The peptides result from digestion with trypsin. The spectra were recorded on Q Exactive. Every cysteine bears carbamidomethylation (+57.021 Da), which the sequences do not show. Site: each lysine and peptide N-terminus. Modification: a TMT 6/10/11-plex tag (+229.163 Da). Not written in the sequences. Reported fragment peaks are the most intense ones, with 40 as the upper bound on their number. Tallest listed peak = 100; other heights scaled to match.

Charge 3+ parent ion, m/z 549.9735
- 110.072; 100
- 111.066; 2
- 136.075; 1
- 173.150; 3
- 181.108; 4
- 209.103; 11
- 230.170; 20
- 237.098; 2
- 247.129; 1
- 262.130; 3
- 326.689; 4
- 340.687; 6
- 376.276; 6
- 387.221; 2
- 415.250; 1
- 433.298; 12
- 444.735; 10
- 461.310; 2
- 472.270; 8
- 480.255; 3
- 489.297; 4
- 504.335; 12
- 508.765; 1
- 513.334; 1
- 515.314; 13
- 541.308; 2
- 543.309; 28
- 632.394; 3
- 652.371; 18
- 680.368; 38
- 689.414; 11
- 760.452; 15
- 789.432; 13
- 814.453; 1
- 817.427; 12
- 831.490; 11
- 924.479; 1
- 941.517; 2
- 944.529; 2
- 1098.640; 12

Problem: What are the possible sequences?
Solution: GQGAHHAAGQAGK (99%)

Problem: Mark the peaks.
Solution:
110.072 Imm-H
680.368 b5
543.309 b4
230.170 tag ion
652.371 a5
760.452 y6
789.432 a6
515.314 a4
433.298 y2
817.427 b6
504.335 y3
831.490 y7
689.414 y5
209.103 int(AH)
444.735 b7++
472.270 b3
376.276 y1
340.687 b5++
181.108 int(AH-CO)
480.255 b8++
632.394 y4
415.250 b2
508.765 b9++